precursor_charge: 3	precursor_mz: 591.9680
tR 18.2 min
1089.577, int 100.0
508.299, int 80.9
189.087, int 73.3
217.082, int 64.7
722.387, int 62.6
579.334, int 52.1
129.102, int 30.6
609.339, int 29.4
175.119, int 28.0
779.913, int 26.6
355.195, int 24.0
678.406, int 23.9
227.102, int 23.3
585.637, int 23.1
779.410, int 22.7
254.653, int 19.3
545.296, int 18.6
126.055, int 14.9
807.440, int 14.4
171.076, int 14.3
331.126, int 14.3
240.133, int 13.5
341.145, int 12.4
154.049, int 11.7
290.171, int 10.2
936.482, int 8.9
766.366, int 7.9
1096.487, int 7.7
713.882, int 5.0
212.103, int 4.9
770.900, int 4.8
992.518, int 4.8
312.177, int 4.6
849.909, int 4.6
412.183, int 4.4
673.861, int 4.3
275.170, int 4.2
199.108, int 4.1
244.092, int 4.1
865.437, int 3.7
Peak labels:
- y1 +R, 175.119
- y2 +H, 312.177
- y4 +PV, 508.299
- y4++, 254.653
- y5 +A, 579.334
- y5++, 290.171
- y6 +V, 678.406
- y7 +E, 807.440
- y9 +GQ, 992.518
- y10 +P, 1089.577
- y10++, 545.296
- y11++ +K, 609.339
- y12++ +E, 673.861
- y13++ +P, 722.387
- y14++ +N, 779.410
- b2 +SE, 217.082
- b3 +N, 331.126
- b10, 1096.487
- y13-NH3++, 713.882
- y14-NH3++, 770.900
- a2, 189.087
- internal PE-CO, 199.108
- internal NP, 212.103
- internal PE, 227.102
- internal EN, 244.092
- internal ENP, 341.145
- internal PEK, 355.195
- internal PGQE, 412.183
- y14++ iso1, 779.913
Call: SENPEKPGQEVAPVHR
ID confidence: high
Competing matches: none in contention
Chemical formula: C75H120N24O26
Backbone bonds with an ion: 12 of 15
Protein: Small ribosomal subunit protein uS10 (100115087, A0A7M7G722)
Location: 6-21
Species: Nasonia vitripennis
Observed mass: 1772.882 Da
Order taken from the database: S1-E2, G8-Q9, P13-V14

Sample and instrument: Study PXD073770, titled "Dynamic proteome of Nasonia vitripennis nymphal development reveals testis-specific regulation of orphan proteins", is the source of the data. Organism: Nasonia vitripennis. enzyme=trypsin. Instrument: Q Exactive HF.